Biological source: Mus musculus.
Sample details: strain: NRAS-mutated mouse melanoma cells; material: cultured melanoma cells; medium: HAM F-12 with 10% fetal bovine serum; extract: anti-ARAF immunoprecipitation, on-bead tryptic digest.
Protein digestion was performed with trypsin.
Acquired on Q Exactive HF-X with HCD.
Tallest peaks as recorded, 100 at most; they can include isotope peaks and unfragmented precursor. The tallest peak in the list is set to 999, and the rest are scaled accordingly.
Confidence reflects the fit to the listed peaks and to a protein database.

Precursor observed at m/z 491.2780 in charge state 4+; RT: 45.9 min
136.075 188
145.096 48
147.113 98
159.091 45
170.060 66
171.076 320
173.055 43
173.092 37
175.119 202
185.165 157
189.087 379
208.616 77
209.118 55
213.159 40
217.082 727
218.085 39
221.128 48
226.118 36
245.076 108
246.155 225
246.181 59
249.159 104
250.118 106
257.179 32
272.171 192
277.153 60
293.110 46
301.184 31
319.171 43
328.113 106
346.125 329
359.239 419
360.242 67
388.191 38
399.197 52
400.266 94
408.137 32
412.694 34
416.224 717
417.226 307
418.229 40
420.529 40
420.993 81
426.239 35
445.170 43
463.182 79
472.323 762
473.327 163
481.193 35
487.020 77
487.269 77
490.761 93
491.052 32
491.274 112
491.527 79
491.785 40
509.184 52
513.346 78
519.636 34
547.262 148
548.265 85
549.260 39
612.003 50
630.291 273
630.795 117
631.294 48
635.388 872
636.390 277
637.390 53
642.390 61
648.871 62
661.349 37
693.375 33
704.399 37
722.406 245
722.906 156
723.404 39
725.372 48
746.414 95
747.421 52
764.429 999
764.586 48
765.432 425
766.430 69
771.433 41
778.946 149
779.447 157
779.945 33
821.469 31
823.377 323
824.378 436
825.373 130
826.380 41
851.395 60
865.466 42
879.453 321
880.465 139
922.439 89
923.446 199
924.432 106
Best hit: KNYIFLRNAAEELKPR
Est. probability: 0.99
Mods: none
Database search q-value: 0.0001
Taxon: Mus musculus
Neutral mass: 1961.083 Da
Order not shown by the fragments: N2-Y3, R7-A10
Labelled peaks: 136.075 is immonium Y; 175.119 is y1; 226.118 is b2-NH3; 257.179 is y4++; 272.171 is y2; 400.266 is y3; 487.020 is precursor-NH3++++; 487.269 is precursor-NH3++++ 13C; 491.274 is precursor++++; 491.527 is precursor++++ 13C; 513.346 is y4; 519.636 is y13+++; 612.003 is y15+++; 642.390 is y5; 648.871 is y11++; 722.406 is y12++; 722.906 is y12++ 13C; 723.404 is y12++ 13C2; 725.372 is b12++; 771.433 is y6; 778.946 is y13++; 779.447 is b6
Probably mixed in: TDEYLLAR (2+), giving 217.082 is b2; 246.155 is y2; 346.125 is b3; 359.239 is y3; 472.323 is y4; 509.184 is b4; 635.388 is y5; 764.429 is y6; 879.453 is y7